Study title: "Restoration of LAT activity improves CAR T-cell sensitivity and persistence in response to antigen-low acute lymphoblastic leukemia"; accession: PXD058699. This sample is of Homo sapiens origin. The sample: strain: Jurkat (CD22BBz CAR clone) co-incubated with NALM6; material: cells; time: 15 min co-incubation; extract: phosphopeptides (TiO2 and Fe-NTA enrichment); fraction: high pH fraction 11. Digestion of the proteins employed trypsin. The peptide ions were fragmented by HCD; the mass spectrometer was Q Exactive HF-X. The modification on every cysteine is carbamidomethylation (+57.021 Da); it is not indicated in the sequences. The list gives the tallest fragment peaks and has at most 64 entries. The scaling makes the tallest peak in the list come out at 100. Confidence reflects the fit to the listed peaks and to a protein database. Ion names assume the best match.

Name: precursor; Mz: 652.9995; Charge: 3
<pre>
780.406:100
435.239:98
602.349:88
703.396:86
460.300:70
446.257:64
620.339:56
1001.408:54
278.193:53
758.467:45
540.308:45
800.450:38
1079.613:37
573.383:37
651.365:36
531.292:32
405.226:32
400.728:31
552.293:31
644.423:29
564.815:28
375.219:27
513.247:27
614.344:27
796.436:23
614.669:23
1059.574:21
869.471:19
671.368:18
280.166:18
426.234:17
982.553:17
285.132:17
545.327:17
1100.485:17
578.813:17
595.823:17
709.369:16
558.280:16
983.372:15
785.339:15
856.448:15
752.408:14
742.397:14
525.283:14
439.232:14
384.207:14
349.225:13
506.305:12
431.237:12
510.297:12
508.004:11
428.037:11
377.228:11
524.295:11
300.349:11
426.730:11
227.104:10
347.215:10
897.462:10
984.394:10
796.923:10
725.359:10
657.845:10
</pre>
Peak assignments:
ion	m/z
int EP	227.104
y_3	375.219
a_4	377.228
int VHF	384.207
y_8²⁺	400.728
b_4	405.226
int PTGVA	426.234
y_9-H3PO4²⁺	435.239
b_8²⁺	439.232
y_4	446.257
int HFVE	513.247
y_11-H3PO4²⁺	540.308
y_5	545.327
b_5	552.293
b_11-H3PO4²⁺	578.813
y_6	602.349
p-H3PO4³⁺	620.339
b_6	651.365
b_13-H3PO4²⁺	657.845
y_7	703.396
int PVHFVE	709.369
a_7	752.408
b_7	780.406
y_15-H3PO4²⁺	796.436
y_8	800.450
y_9-H3PO4	869.471
y_10-H3PO4	982.553
b_10-H3PO4	1059.574
y_11-H3PO4	1079.613
Suggested sequence: APVHFVEPLS[+79.9663]PTGVAGHR[+6.0201]
ID confidence: confident
Next best: nothing close
Modifications: phosphorylation on S10 and a heavy SILAC label on R18; Molecular formula: C79[13C]6H132N25O26P; Explained intensity: 58%; Bond coverage: 11 of 17; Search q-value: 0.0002; Measured neutral mass: 1955.977 Da; Residues whose order the peaks leave open: A1-H4, L9-S10, G16-R18